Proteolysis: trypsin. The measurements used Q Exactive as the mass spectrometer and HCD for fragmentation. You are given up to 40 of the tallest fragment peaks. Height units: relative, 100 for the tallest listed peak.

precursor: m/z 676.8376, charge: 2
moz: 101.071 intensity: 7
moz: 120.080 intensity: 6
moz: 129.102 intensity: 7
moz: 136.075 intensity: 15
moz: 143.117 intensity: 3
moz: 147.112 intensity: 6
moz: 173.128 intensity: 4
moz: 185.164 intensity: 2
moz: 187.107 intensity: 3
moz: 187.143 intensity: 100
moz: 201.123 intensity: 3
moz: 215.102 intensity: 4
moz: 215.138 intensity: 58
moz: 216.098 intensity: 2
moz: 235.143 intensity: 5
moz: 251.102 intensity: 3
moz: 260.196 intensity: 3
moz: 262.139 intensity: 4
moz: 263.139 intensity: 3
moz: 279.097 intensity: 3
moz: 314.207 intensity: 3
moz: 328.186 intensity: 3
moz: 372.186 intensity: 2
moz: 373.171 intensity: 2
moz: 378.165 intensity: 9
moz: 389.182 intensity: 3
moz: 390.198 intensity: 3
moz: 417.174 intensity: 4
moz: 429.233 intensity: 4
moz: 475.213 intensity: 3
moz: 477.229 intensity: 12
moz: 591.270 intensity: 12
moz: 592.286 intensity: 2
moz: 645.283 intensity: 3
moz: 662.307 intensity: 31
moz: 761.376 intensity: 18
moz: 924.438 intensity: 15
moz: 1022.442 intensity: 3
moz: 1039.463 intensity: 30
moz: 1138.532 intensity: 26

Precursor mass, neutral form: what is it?
1351.661 Da, calculated as (m/z − 1.00728) × 2.

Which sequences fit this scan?
#1 TLVDYVANSQDK 0.99

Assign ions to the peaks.
101.07 is immonium Q, 129.10 is y1-H2O, 136.08 is immonium Y, 147.11 is y1, 187.11 is internal-VD-CO, 187.14 is a2, 215.10 is internal-VD, 215.14 is b2, 216.10 is internal-SQ, 235.14 is internal-YV-CO, 251.10 is internal-DY-CO, 262.14 is y2, 263.14 is internal-YV, 279.10 is internal-DY, 314.21 is b3, 328.19 is internal-LVD, 372.19 is y3-H2O, 373.17 is y3-NH3, 378.17 is internal-VDY, 390.20 is y3, 429.23 is b4, 477.23 is y4, 591.27 is y5, 645.28 is y6-NH3, 662.31 is y6, 761.38 is y7, 924.44 is y8, 1022.44 is y9-NH3, 1039.46 is y9, 1138.53 is y10

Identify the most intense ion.
The peak at m/z 187.143 comes from a2, that is, the first 2 residues (TL), charge 1+, minus CO.